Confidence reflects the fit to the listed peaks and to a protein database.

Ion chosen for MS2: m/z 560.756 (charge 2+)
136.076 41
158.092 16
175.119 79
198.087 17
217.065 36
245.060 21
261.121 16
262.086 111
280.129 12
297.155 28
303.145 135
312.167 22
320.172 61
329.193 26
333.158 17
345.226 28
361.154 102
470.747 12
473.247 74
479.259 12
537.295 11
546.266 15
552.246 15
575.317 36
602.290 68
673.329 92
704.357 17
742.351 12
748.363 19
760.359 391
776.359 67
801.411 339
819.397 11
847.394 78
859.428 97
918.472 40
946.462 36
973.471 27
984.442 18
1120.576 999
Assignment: M(+15.99)NVSAEGSPGR (high)
Mods: oxidation on M1
Molecular formula: C43H73N15O18S
Calculated monoisotopic mass: 1119.4979 Da
Matched intensity: 37%
Bond coverage: 8 of 10
Organism: Trichoplusia ni
Residues the ladder does not order: G7-S8, P9-G10
Ion assignments:
ion	m/z
y1-NH3	158.092
y1	175.119
b2-CH4SO	198.087
b2-NH3	245.060
b2	262.086
b3-CH4SO	297.155
y3-NH3	312.167
y3	329.193
a3	333.158
b3	361.154
y5	473.247
prec-NH3(2+)	552.246
y6	602.290
y7	673.329
y8-H2O	742.351
y8	760.359
y9	859.428
y10	973.471

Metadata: Organisms in this study: Spodoptera frugiperda and Trichoplusia ni. Sample details: strain: High Five; material: cells; extract: tryptic peptides, high pH reversed-phase prefractionated; method: MaxQuant Andromeda peak list, HCD FTMS. Enzymatic digestion was performed using trypsin. The peak lists were processed by MaxQuant, which moves fragments of known charge to their 1+ m/z.